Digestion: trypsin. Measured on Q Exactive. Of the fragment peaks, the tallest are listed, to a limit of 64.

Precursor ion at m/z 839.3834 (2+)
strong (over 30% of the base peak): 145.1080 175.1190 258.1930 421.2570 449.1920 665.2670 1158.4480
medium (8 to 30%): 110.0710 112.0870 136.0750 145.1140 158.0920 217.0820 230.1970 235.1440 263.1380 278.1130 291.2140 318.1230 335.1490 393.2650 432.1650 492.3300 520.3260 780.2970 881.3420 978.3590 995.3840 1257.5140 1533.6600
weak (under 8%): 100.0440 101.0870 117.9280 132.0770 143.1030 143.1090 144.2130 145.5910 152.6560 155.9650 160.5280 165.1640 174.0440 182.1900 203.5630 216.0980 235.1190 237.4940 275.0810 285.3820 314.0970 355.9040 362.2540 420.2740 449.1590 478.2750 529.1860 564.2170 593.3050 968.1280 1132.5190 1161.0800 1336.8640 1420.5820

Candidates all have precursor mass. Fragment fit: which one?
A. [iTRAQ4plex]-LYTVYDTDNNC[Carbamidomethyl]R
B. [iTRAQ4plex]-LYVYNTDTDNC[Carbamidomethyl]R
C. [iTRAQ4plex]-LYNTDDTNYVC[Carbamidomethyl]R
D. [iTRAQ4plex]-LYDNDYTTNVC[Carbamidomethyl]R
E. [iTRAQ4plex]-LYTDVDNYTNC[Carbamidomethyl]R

[iTRAQ4plex]-LYVYNTDTDNC[Carbamidomethyl]R, option B. Ion matches (b and y): 7 for A, 14 for B, 6 for C, 6 for D and 7 for E.

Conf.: very high
Ion assignments:
112.0870 imm R-17
136.0750 imm Y
145.1080 whole tag
158.0920 y1-17
175.1190 y1
216.0980 int NT
217.0820 int TD
230.1970 a1
235.1440 int YV-28
258.1930 b1
263.1380 int YV
275.0810 int NC[Carbamidomethyl]
278.1130 int YN
318.1230 y2-17
335.1490 y2
393.2650 a2
421.2570 b2
432.1650 y3-17
449.1920 y3
492.3300 a3
520.3260 b3
564.2170 y4
665.2670 y5
780.2970 y6
881.3420 y7
978.3590 y8-17
995.3840 y8
1158.4480 y9
1257.5140 y10
1420.5820 y11